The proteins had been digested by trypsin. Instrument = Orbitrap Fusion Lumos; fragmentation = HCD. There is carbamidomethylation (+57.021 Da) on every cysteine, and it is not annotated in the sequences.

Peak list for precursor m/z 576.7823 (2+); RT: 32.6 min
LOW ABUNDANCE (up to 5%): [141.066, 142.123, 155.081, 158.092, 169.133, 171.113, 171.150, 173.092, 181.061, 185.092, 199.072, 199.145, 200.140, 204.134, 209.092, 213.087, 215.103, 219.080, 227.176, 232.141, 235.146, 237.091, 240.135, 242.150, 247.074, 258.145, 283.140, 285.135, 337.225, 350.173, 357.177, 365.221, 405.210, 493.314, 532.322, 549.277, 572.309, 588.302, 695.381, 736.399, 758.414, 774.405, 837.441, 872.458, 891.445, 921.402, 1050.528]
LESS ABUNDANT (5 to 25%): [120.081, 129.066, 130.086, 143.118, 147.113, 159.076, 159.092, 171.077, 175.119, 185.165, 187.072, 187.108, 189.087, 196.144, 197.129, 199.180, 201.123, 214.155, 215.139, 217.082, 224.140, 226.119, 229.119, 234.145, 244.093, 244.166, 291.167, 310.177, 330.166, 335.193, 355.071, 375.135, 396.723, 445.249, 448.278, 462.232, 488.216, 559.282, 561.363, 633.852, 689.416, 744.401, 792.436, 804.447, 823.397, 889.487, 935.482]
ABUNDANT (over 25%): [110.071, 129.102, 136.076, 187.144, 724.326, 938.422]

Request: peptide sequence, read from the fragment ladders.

A precursor at m/z 576.7823 with charge 2+ means a neutral mass of 1151.550 Da.

y ions, from the C-terminus, starting at water plus a proton (19.018):
y1 147.113: +128.095 = K
y2 204.134: +57.021 = G
y3 291.167: +87.033 = S
y4 405.210: +114.043 = N
y5 462.232: +57.022 = G
y7 724.326: +262.094 = maybe D + F, or M + M; order not shown
y8 823.397: +99.071 = V
y9 938.422: +115.025 = D
Step from the last y ion to MH+: 214.14 = maybe L/I + T; order not shown

b series | from N-terminus | start H+ (1.007):
b2 215.139: +214.132 = maybe L/I + T; order not shown
b3 330.166: +115.027 = D

That gives (214.132 Da)DV(262.094 Da)GNSGK; these steps do not settle the rest.

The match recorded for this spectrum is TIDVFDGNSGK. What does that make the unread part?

TI weighs 214.132, for the gap of 214.132.
FD weighs 262.095, for the gap of 262.094.
The peptide's calculated mass is 1151.546 Da.

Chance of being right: 0.99
Assigned peaks: 120.08 = immonium F | 129.10 = y1-18 | 130.09 = y1-17 | 147.11 = y1 | 187.11 = y2-17 | 187.14 = a2 | 197.13 = b2-18 | 204.13 = y2 | 215.14 = b2 | 291.17 = y3 | 330.17 = b3 | 405.21 = y4 | 462.23 = y5 | 724.33 = y7 | 823.40 = y8 | 921.40 = y9-17 | 938.42 = y9